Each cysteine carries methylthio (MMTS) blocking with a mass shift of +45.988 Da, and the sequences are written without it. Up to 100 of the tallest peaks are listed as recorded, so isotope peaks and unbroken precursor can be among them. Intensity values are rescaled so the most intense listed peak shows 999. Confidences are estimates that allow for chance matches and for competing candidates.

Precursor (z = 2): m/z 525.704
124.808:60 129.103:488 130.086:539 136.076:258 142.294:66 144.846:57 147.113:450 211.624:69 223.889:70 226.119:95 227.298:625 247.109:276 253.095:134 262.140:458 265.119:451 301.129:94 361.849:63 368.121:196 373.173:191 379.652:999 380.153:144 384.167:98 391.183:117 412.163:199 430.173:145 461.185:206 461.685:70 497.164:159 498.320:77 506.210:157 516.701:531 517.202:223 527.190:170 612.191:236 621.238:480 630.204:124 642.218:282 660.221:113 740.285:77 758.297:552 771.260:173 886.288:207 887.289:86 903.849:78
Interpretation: EYHDDEDK (prob. 99%)
Modifications: none | Chemical formula: C43H59N11O20 | Bond coverage: 7 of 7 | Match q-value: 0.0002 | Neutral mass: 1049.393 Da | Order taken from the database: none
Annotated peaks:
* 379.652 = y6 2+
* 758.297 = y6
* 130.086 = y1-NH3
* 516.701 = precursor-H2O 2+
* 129.103 = y1-H2O
* 621.238 = y5
* 262.140 = y2
* 265.119 = a2
* 147.113 = y1
* 642.218 = b5-H2O
* 136.076 = imm Y
* 517.202 = precursor-H2O 2+ iso1
* 886.288 = b7-H2O
* 461.185 = y7 2+
* 412.163 = b3-H2O
* 368.121 = int(HDD)
* 373.173 = y3-H2O
* 771.260 = b6-H2O
* 497.164 = int(HDDE)
* 506.210 = y4
* 430.173 = b3
* 380.153 = y6 2+ iso1
* 253.095 = int(HD)
* 391.183 = y3
* 660.221 = b5
* 301.129 = int(YH)
* 887.289 = b7-H2O iso1
* 740.285 = y6-H2O
* 461.685 = y7 2+ iso1

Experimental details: The biological material was derived from Arabidopsis thaliana. Sample details: strain: Col-0; material: seedlings, 7-day-old; extract: streptavidin pull-down of biotinylated proteins, on-bead trypsin digest. The digestion used trypsin. Acquired on Orbitrap Exploris 480 with HCD.